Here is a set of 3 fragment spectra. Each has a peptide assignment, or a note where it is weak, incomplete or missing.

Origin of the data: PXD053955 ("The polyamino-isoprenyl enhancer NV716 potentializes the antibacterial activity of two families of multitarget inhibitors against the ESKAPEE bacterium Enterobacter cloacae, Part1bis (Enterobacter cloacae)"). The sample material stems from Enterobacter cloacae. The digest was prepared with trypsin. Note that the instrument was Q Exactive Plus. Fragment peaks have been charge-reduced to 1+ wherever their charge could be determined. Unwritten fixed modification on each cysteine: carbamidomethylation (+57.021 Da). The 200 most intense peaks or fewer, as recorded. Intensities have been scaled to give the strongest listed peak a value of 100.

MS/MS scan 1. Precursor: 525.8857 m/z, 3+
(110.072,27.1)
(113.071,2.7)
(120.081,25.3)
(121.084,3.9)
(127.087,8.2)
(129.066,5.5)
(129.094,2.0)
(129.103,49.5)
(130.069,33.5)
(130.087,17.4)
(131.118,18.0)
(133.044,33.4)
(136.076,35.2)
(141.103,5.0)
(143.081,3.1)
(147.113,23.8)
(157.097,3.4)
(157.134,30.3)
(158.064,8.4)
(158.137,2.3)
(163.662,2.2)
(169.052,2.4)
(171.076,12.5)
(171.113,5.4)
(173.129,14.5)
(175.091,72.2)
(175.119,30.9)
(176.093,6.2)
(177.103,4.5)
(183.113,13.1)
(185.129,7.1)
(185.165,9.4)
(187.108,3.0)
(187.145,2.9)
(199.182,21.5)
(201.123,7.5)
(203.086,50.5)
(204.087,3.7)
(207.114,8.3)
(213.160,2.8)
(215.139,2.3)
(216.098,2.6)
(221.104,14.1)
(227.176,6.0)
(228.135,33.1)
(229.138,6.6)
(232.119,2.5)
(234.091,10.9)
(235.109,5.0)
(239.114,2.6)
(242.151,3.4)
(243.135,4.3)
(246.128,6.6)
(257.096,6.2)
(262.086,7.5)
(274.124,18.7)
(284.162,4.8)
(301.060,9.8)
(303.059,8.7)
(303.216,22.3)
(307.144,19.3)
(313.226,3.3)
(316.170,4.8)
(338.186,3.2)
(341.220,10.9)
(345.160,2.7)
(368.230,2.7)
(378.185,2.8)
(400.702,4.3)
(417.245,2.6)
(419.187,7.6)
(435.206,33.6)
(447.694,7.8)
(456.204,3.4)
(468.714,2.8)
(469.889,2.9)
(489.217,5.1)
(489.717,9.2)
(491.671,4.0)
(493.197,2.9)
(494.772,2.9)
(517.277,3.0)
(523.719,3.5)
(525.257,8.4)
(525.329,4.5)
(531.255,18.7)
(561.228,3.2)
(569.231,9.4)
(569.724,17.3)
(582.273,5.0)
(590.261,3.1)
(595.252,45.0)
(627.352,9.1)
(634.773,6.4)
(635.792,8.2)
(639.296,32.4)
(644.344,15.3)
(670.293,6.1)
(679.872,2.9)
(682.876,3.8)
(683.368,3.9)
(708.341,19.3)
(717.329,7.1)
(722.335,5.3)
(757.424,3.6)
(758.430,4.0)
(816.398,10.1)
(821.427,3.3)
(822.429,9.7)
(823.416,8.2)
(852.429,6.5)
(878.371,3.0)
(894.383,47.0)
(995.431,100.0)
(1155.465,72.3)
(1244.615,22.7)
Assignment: no reliable match

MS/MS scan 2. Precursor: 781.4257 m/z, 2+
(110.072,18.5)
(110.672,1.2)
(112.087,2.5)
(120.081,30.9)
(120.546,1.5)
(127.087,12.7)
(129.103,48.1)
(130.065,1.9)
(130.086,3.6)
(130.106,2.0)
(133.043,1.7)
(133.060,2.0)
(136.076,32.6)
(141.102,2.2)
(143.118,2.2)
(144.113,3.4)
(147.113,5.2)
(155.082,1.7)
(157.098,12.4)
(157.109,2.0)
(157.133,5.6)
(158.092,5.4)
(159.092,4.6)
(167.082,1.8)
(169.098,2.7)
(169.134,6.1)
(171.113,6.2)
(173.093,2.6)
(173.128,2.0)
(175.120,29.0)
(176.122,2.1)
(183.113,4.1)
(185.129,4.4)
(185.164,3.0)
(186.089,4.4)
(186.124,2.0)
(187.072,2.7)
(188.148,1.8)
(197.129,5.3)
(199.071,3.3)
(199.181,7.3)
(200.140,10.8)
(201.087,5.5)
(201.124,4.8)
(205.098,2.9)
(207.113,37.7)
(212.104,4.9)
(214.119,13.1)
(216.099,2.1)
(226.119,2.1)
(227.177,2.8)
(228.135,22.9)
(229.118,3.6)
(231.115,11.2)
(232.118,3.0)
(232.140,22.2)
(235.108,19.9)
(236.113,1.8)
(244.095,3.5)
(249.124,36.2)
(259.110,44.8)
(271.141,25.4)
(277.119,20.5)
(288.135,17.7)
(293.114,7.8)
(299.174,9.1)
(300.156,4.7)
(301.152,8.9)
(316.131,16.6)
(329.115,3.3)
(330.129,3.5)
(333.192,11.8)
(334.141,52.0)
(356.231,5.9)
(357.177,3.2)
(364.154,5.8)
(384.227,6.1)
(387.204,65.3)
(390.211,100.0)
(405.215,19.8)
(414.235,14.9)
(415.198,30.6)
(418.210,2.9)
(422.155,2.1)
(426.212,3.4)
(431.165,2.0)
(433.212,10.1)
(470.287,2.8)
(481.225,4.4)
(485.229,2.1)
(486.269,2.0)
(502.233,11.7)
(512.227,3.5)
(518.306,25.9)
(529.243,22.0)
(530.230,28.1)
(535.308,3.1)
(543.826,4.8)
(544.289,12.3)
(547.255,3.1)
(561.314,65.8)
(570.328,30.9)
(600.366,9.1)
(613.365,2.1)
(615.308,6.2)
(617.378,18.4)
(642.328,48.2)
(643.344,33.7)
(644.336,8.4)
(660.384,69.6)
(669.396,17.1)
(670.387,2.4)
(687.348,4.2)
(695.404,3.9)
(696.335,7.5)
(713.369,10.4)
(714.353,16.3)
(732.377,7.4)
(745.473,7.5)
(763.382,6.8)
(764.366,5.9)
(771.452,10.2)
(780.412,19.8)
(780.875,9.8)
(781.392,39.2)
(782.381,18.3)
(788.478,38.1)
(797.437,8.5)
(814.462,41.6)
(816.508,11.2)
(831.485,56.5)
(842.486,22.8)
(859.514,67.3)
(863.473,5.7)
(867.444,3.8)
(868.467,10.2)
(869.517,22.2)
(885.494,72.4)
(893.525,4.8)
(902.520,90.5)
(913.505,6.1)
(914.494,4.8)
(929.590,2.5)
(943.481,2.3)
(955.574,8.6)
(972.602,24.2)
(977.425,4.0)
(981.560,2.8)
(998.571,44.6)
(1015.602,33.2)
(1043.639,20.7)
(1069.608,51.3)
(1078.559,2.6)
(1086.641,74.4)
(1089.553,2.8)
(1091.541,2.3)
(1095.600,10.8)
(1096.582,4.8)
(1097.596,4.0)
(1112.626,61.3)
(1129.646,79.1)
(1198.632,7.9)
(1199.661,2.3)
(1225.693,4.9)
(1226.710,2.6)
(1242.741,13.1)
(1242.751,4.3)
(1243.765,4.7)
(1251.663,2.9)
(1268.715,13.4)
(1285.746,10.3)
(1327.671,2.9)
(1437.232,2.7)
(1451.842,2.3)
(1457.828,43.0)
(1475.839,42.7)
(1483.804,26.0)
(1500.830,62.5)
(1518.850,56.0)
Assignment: VQGYIRKGLDEGAR
Match probability: 0.25
Other possibilities: none of these (0.75)
Explained peaks:
902.520 → b8
885.494 → b8-17
561.314 → b5
1112.626 → b10-18
642.328 → y6-18
998.571 → b9-17
1015.602 → b9
136.076 → imm(Y)
415.198 → y4-17
175.120 → y1
530.230 → y5-17
228.135 → b2
529.243 → y5-18
414.235 → internal KGLD
200.140 → a2
158.092 → y1-17
547.255 → y5
112.087 → imm(R-17)
176.122 → y1 iso1
157.109 → y1-18

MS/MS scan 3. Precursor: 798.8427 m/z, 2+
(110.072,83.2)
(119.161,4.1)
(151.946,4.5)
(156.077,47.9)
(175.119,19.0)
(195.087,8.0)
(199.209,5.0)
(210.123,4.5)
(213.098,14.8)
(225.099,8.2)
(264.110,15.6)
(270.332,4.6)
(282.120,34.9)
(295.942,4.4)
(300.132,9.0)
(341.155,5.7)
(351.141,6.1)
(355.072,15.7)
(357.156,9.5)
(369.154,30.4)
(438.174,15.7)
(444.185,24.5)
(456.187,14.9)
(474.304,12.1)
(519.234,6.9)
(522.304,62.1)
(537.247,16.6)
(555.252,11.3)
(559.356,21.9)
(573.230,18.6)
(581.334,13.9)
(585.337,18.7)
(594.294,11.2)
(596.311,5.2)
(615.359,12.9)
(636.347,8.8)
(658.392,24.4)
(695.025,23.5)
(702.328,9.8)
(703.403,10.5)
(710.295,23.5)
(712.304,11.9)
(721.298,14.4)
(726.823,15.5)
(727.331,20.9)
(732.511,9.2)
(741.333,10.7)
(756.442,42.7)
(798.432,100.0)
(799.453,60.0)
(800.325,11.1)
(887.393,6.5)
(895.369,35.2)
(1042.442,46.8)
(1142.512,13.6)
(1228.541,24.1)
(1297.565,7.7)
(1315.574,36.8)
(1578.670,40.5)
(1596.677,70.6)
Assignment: unassigned